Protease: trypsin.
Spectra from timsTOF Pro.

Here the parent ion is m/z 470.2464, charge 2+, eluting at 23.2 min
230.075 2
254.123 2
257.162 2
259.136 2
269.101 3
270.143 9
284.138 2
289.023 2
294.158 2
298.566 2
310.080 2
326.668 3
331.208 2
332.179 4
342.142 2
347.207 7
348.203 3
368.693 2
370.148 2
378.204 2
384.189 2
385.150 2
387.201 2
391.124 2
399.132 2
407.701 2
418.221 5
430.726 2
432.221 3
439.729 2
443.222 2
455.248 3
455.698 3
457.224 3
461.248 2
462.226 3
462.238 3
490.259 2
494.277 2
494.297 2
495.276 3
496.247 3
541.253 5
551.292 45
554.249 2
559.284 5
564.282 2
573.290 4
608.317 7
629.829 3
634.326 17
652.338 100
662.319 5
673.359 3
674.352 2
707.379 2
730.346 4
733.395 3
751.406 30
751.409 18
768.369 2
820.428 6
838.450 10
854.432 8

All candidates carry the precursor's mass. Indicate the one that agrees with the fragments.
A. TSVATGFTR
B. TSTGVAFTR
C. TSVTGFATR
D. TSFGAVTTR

Option C. Totals of matched b and y ions: 3 for A, 3 for B, 6 for C and 2 for D.

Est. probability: 0.99
Marked peaks: 347.207 y3, 494.277 y4, 551.292 y5, 652.338 y6, 751.409 y7, 838.450 y8, 259.136 y2-NH3, 634.326 y6-H2O, 733.395 y7-H2O, 820.428 y8-H2O, 270.143 b3-H2O, 461.248 precursor-H2O^2